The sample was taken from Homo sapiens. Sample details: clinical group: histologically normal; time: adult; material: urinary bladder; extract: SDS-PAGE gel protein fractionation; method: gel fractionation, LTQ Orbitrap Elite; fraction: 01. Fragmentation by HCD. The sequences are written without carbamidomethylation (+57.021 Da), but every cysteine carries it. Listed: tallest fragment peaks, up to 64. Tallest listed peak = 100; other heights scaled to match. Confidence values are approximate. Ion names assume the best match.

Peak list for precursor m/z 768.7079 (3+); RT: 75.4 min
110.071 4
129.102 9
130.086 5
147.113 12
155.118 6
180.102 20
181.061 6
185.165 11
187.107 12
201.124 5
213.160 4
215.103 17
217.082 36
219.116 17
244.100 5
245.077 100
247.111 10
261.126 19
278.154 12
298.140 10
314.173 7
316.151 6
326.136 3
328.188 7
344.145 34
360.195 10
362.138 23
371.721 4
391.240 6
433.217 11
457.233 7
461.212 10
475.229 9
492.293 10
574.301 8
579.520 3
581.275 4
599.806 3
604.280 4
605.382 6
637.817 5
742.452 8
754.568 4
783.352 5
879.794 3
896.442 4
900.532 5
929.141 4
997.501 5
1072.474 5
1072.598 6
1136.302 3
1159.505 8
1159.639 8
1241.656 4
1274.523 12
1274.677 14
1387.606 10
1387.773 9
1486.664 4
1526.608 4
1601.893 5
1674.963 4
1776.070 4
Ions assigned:
110.071,imm H
129.102,y1-H2O
130.086,y1-NH3
147.113,y1
185.165,internal VI-CO
187.107,internal VD-CO
213.160,internal VI
215.103,internal VD
217.082,a2
219.116,internal M(ox)V-CO
245.077,b2
247.111,internal M(ox)V
261.126,y2-NH3
278.154,y2
314.173,internal VDV
316.151,a3
326.136,b3-H2O
328.188,internal DVL
344.145,b3
360.195,internal VIM(ox)
362.138,internal M(ox)VD
371.721,y6++
391.240,y3
457.233,b4
461.212,internal M(ox)VDV
475.229,internal IM(ox)VD
492.293,y4
604.280,b5
605.382,y5
637.817,y12++
997.501,y9-H2O
Suggested sequence: DEVIM(ox)VDVLDSGDSAHLTLMK
How sure: 90%
Chemical formula: C97H162N24O36S2; Mass error: -0.3 ppm; Explained intensity: 66%; Order not fixed by the main ion series: D1-E2, V6-L9, D10-A15